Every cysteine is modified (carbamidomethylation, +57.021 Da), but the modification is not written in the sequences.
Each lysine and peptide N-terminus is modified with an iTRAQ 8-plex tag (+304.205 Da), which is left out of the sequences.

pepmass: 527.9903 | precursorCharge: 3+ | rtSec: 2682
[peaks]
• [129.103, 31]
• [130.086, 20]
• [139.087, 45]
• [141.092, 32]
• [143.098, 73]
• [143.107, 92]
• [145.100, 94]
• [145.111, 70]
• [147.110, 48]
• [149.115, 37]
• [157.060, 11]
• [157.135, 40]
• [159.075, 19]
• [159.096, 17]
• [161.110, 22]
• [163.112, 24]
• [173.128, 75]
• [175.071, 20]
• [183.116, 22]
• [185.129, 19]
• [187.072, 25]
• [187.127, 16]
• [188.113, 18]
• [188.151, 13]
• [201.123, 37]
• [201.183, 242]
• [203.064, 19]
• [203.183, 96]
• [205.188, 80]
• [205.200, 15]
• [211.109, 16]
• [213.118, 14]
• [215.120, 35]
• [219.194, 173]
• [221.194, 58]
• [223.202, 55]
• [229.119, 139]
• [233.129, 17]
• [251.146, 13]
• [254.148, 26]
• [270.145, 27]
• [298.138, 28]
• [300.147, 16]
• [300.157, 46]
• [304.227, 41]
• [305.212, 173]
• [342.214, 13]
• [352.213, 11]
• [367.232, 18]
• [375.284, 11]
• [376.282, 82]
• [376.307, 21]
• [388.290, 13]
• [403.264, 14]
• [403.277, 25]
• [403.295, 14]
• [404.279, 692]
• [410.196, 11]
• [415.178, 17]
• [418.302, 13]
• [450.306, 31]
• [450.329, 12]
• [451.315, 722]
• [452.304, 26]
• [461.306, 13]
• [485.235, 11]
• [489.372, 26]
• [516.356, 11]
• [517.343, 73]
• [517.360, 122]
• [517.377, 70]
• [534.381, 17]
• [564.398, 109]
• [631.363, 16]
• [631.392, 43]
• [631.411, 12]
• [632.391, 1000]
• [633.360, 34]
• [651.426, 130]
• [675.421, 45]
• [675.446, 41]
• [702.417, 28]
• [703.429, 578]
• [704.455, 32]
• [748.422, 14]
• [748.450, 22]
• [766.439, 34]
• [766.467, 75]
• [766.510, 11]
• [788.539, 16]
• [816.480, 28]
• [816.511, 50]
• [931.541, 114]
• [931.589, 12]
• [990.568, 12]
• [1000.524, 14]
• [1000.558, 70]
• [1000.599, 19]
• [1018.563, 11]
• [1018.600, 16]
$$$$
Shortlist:
  VLDALDSIK (prob. 99%)
Mods: only the fixed ones; Formula: C57[13C]14H124N16[15N]2O21; Error: -6.8 ppm; Explained intensity: 64%; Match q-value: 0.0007; Neutral mass: 1580.949 Da; Order not shown by the fragments: none
Labelled peaks: [(451.315, "y1"), (564.398, "y2"), (651.426, "y3"), (766.467, "y4"), (404.279, "b1"), (517.360, "b2"), (632.391, "b3"), (703.429, "b4"), (816.511, "b5"), (931.541, "b6"), (1018.563, "b7"), (748.450, "y4-H2O"), (1000.558, "b7-H2O"), (376.282, "a1"), (489.372, "a2"), (990.568, "a7"), (157.135, "int. AL-CO"), (159.075, "int. DA-CO"), (173.128, "int. SI-CO"), (175.071, "int. DS-CO"), (185.129, "int. AL"), (187.072, "int. DA"), (201.123, "int. SI"), (203.064, "int. DS"), (229.119, "int. LD"), (415.178, "int. DALD"), (305.212, "tag ion")]

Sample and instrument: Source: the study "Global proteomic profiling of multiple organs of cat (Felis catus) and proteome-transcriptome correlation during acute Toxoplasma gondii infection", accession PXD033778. Species: Felis catus. Experimental condition: time: 7 days post-infection. Protease used: trypsin. Measurements were performed with TripleTOF 5600 as the instrument.